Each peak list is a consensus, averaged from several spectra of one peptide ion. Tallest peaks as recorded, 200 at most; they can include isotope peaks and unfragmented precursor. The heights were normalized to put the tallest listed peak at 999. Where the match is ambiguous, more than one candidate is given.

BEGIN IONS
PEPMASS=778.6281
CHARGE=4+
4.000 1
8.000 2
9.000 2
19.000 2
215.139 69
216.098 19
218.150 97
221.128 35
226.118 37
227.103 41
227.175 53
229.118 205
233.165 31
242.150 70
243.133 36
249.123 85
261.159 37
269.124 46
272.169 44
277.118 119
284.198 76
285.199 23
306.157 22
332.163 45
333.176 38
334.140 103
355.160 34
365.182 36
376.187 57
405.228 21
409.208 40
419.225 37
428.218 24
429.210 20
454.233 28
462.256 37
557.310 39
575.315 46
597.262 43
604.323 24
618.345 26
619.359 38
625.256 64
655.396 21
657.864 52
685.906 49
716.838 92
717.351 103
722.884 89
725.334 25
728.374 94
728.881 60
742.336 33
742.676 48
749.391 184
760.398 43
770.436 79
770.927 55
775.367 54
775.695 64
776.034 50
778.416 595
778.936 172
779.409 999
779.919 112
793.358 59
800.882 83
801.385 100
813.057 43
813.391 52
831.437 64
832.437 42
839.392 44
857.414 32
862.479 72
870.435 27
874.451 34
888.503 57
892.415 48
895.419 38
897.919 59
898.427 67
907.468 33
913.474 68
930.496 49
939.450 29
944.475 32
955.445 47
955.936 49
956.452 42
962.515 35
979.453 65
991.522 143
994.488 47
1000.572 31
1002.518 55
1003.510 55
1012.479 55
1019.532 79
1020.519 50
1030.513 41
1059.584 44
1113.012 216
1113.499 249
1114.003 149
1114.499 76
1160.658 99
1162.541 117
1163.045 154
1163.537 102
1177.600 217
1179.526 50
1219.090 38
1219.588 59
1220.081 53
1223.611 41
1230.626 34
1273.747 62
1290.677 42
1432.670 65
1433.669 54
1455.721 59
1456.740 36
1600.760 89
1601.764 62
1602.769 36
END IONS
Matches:
1. DLFEGLLVSDLDGHPAPGVAESW[+15.9949]DNKDAK - almost certain
Mods: oxidation on W23; Elemental formula: C137H207N35O48; Intensity explained: 38%; Protein match: Periplasmic oligopeptide-binding protein OppA (oppA, P23843); Species: Escherichia coli
Fragment annotation: y2 +AK = 218.150, y3 +D = 333.176, y5 +NK = 575.315, y7 +W[+15.9949]D = 892.415, y8 +S = 979.453, y10 +AE = 1179.526, y13 +PGV = 1432.670, y13^2+ = 716.838, y15 +PA = 1600.760, y15^2+ = 800.882, y17^2+ +GH = 897.919, y18^2+ +D = 955.445, y21^2+ +SDL = 1113.012, y21^3+ = 742.336, y22^2+ +V = 1162.541, y22^3+ = 775.367, y23^2+ +L = 1219.090, y23^3+ = 813.057, b2 +DL = 229.118, b3 +F = 376.187, b20^2+ = 1002.518, y5-H2O = 557.310, int. APG = 226.118, int. GLL = 284.198, int. HPA = 306.157, int. FEG = 334.140, int. NKDA = 429.210, int. PGVAE = 454.233, int. GLL isotope = 285.199, y13^2+ isotope = 717.351, y21^3+ isotope = 742.676, y22^3+ isotope = 775.695, y22^3+ 2nd isotope = 776.034, y15^2+ isotope = 801.385, y23^3+ isotope = 813.391, y17^2+ isotope = 898.427, y18^2+ isotope = 955.936, y18^2+ 2nd isotope = 956.452, y21^2+ isotope = 1113.499, y21^2+ 2nd isotope = 1114.003, y21^2+ 3rd isotope = 1114.499, y22^2+ isotope = 1163.045, y22^2+ 2nd isotope = 1163.537, y23^2+ isotope = 1219.588, y23^2+ 2nd isotope = 1220.081, y13 isotope = 1433.669, y15 isotope = 1601.764, y15 2nd isotope = 1602.769

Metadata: The sample was obtained from Escherichia coli. Fragmentation = HCD.